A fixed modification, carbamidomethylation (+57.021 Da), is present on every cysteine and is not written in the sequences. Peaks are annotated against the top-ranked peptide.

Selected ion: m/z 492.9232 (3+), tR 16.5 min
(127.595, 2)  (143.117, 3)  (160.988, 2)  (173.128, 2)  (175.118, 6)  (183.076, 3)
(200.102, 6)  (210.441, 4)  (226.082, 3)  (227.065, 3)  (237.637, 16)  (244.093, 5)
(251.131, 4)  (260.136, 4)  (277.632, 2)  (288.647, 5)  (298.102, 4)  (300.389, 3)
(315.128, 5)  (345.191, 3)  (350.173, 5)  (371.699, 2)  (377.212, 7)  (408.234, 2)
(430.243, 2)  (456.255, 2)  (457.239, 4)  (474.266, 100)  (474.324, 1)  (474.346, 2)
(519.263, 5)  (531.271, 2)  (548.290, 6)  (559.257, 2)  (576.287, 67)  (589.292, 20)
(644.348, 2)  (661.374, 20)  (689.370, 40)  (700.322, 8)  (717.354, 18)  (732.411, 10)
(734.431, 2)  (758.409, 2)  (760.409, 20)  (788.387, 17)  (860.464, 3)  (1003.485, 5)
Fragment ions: [(175.118, "y(1)"), (200.102, "int(AQ)"), (237.637, "y(4) 2+"), (244.093, "int(QD)"), (251.131, "b(4)-H2O 2+"), (260.136, "b(4) 2+"), (288.647, "b(5) 2+"), (315.128, "int(AQD)"), (345.191, "b(6) 2+"), (350.173, "y(6)-H2O 2+"), (371.699, "b(7)-H2O 2+"), (377.212, "y(3)"), (456.255, "y(4)-H2O"), (457.239, "y(4)-NH3"), (474.266, "y(4)"), (519.263, "b(4)"), (548.290, "a(5)"), (559.257, "b(5)-NH3"), (576.287, "b(5)"), (589.292, "y(5)"), (661.374, "a(6)"), (689.370, "b(6)"), (700.322, "y(6)-NH3"), (717.354, "y(6)"), (732.411, "a(7)"), (760.409, "b(7)"), (788.387, "y(7)"), (1003.485, "b(9)")]
Best match: RFSQGLAQDPTTR
Conf.: 99%
Runners-up: nothing close
Calculated monoisotopic mass: 1475.7481 Da
Bonds covered: 8 of 12
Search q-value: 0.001
Precursor neutral mass: 1475.748 Da
Specificity: one end was not made by the enzyme
Order not fixed by the main ion series: R1-Q4

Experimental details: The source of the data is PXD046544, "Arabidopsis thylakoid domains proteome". The material is from Arabidopsis thaliana. Proteins were subjected to digestion with trypsin. The peptide ions were fragmented by HCD; the mass spectrometer was Q Exactive.